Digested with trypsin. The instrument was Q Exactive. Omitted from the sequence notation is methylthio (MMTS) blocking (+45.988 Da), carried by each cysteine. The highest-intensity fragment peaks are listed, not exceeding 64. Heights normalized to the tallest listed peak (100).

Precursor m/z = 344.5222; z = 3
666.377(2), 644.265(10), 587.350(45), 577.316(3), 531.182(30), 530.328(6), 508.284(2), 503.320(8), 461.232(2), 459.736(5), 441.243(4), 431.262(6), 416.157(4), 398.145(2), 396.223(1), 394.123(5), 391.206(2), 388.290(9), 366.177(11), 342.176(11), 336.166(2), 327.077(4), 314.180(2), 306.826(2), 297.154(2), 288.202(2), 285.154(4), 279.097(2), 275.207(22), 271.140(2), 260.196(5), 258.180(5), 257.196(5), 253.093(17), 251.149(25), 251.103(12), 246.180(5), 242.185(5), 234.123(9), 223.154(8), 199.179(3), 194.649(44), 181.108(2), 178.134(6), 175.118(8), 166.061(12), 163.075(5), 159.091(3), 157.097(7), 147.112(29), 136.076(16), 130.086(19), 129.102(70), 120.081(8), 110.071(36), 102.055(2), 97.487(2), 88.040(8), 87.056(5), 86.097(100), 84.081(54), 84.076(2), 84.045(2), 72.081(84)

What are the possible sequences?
{"LHDYDLKK": "99%"}

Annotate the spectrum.
immonium K-NH3 = 84.081, immonium L/I = 86.097, immonium D = 88.040, immonium H = 110.071, y1-H2O = 129.102, y1-NH3 = 130.086, immonium Y = 136.076, y1 = 147.112, y3^2+ = 194.649, a2 = 223.154, LK internal = 242.185, DY-CO internal = 251.103, b2 = 251.149, HD internal = 253.093, y2-H2O = 257.196, y2-NH3 = 258.180, y2 = 275.207, DY internal = 279.097, y7^3+ = 306.826, b3 = 366.177, y3 = 388.290, y6^2+ = 391.206, DYD internal = 394.123, HDY internal = 416.157, y7^2+ = 459.736, y4 = 503.320, HDYD internal = 531.182, b5 = 644.265, y5 = 666.377